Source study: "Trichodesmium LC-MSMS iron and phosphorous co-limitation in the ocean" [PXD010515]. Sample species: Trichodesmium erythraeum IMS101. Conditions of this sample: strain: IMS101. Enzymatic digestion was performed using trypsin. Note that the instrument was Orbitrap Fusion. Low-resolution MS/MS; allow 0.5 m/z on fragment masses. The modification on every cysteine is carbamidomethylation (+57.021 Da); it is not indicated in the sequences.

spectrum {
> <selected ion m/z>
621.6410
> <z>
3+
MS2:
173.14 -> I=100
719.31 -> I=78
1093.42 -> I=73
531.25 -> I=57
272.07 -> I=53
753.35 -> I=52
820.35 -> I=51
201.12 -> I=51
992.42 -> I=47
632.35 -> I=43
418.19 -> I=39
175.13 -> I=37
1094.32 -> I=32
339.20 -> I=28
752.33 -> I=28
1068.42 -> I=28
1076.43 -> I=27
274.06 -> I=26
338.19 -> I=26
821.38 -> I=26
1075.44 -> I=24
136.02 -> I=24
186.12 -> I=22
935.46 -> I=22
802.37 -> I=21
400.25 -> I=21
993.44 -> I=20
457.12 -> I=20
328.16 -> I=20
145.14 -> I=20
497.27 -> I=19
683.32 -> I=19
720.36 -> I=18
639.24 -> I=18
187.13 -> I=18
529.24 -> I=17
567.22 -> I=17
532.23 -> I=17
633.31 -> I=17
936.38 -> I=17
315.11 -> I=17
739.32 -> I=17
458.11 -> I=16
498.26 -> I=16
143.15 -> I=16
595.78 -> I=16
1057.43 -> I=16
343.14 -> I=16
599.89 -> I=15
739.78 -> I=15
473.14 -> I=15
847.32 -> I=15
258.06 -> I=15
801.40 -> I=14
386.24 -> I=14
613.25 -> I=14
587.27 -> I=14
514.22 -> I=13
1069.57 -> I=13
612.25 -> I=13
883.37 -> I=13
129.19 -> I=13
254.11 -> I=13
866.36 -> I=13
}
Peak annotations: 175.13 y1 +R | 418.19 y3 +QD | 531.25 y4 +L | 632.35 y5 +T | 719.31 y6 +S | 820.35 y7 +T | 935.46 y8 +D | 992.42 y9 +G | 1093.42 y10 +T | 201.12 b2 +SL | 272.07 b3 +A | 343.14 b4 +A | 514.22 y4-NH3 | 802.37 y7-H2O | 1075.44 y10-H2O | 1076.43 y10-NH3 | 254.11 b3-H2O | 639.24 b7-H2O | 753.35 b8-NH3 | 173.14 a2 | 400.25 b5 or y3-H2O | 532.23 y4 isotope | 633.31 y5 isotope | 720.36 y6 isotope | 821.38 y7 isotope | 993.44 y9 isotope | 1094.32 y10 isotope
Top hit: SLAAGQEITGDTSTLQDR [very strong, 99%]
Mods: none
Calculated mass: 1861.9017 Da
Mass error: -0.3 ppm
Matched intensity: 60%
Bonds covered: 12 of 17
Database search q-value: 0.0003
Protein's organism: Trichodesmium erythraeum